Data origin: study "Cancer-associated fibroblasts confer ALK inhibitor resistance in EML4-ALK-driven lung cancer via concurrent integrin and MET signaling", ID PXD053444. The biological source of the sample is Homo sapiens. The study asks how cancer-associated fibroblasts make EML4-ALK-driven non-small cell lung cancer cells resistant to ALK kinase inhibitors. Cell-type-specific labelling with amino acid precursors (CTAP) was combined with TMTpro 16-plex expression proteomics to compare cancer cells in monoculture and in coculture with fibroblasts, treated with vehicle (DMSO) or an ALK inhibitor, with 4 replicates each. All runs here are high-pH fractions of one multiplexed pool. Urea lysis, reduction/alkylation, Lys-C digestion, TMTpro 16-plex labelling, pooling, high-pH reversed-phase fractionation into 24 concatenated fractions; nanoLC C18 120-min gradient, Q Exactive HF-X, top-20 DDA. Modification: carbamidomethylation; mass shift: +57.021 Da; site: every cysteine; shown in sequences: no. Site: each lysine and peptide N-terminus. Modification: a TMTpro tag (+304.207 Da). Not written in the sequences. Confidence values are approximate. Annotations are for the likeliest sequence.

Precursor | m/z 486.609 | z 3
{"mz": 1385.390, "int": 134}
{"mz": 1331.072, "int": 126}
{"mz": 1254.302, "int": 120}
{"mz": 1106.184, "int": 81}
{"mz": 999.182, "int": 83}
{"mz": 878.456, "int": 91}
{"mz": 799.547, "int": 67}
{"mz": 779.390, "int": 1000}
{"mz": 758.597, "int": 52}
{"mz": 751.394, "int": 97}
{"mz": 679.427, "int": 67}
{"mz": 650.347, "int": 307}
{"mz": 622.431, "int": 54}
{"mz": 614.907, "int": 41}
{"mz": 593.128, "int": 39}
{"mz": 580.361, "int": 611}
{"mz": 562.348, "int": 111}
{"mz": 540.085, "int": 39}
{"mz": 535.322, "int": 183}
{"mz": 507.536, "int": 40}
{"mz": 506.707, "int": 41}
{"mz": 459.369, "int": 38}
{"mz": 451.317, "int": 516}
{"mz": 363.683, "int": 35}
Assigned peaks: {"y1 +K": 451.32, "y2 +E": 580.36, "y3 +V": 679.43, "b2 +VM": 535.32, "b3 +D": 650.35, "b4 +E": 779.39, "b5 +V": 878.46, "y2-H2O": 562.35, "a4": 751.39}
Likeliest peptide: VMDEVEK - 0.98
Elemental formula: C51[13C]14H110N10[15N]4O20S
Calculated mass: 1456.8093 Da
Explained intensity: 75%
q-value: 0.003
Protein: Putative RNA-binding protein Luc7-like 2 (LUC7L2, Q9Y383)